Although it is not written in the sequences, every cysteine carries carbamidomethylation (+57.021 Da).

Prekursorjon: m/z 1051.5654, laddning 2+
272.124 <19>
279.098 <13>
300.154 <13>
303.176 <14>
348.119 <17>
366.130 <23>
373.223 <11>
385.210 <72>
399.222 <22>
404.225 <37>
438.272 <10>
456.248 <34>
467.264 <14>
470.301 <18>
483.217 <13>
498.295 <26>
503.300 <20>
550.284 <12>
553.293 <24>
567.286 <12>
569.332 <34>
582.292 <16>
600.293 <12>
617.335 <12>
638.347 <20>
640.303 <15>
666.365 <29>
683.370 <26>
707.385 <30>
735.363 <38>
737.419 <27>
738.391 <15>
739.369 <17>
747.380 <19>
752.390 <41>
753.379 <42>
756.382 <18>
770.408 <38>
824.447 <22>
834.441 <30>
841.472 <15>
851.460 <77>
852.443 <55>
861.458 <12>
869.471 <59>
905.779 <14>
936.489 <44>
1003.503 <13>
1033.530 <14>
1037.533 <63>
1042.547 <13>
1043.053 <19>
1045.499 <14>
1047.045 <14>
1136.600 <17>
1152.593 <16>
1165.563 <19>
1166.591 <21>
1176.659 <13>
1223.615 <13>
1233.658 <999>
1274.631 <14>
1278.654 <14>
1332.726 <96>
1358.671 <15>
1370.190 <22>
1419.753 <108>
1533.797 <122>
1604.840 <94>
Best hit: IGVDLANSVPVTTQGFVTQR
Confidence: 99%
Monoisotopic mass: 2101.1168 Da
Mass error: -0.2 ppm
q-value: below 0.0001
Protein: LysM domain protein (MXAN_3001, Q1D813)
Residues: 166-185
Measured neutral mass: 2101.116 Da
Assignments: [(272.124, "internal GVD"), (300.154, "internal DLA"), (303.176, "y2+"), (385.210, "b4+"), (399.222, "internal VDLA"), (404.225, "y3+"), (470.301, "a5+"), (498.295, "b5+"), (503.300, "y4+"), (569.332, "b6+"), (617.335, "y11++"), (683.370, "b7+"), (707.385, "y6+"), (752.390, "b8-H2O+"), (753.379, "b8-NH3+"), (770.408, "b8+"), (841.472, "a9+"), (851.460, "b9-H2O+"), (852.443, "b9-NH3+"), (869.471, "b9+"), (936.489, "y8+"), (1037.533, "y9+"), (1042.547, "precursor-H2O++"), (1043.053, "precursor-NH3++"), (1136.600, "y10+"), (1233.658, "y11+"), (1332.726, "y12+"), (1419.753, "y13+"), (1533.797, "y14+"), (1604.840, "y15+")]

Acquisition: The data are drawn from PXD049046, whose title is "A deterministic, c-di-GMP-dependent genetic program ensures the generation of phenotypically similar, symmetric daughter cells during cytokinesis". The sample analysed here came from Myxococcus xanthus. Recorded for this sample: material: cells; treatment: biotin 100 µM and cephalexin 35 µg/ml; time: 4 h; medium: 1% CTT liquid medium; extract: streptavidin enrichment of biotinylated proteins, on-bead tryptic digest. The proteins were cleaved with trypsin. Note that the data were acquired on Orbitrap Exploris 480 with HCD fragmentation.